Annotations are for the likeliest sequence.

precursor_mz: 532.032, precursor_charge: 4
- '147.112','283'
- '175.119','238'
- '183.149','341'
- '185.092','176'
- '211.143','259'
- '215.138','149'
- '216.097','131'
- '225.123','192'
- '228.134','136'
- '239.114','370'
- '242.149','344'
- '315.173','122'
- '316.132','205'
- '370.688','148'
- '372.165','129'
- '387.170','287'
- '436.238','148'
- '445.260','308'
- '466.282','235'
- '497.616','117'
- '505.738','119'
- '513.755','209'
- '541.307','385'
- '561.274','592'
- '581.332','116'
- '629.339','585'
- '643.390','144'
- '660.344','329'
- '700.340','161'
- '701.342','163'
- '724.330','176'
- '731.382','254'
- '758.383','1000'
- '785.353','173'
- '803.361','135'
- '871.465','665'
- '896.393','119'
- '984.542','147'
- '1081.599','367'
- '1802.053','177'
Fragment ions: 147.112 = y1 +K; 466.282 = y3 +YR; 629.339 = y4 +Y; 315.173 = y4^2; 758.383 = y5 +E; 871.465 = y6 +I; 436.238 = y6^2; 984.542 = y7 +L; 1081.599 = y8 +P; 541.307 = y8^2; 242.149 = b2 +LQ; 660.344 = b16^3; 370.688 = y5-18^2; 225.123 = b2-17; 513.755 = b9-18^2; 183.149 = internal PL-28; 211.143 = internal PL; 239.114 = internal HT; 372.165 = internal AYH
Suggested sequence: LQAYHTQTTPLIEYYRK (prob. 99%)
Modifications: none
Monoisotopic mass: 2124.1004 Da
Matched intensity: 61%
Backbone bonds with an ion: 8 of 16
From protein: Adenylate kinase 2, mitochondrial (AK2, P54819)
Position in protein: 187-203
Protein's organism: Homo sapiens
Measured neutral mass: 2124.099 Da
Residues the ladder does not order: L1-Q2, A3-T9, Y15-R16

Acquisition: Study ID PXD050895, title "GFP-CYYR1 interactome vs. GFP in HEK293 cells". The sample under study is from Homo sapiens. Conditions of this sample: strain: HEK293; material: cell lysate; extract: GFP-Trap affinity pull-down. Digestion protease: trypsin. Data were collected with HCD fragmentation on Q Exactive HF-X.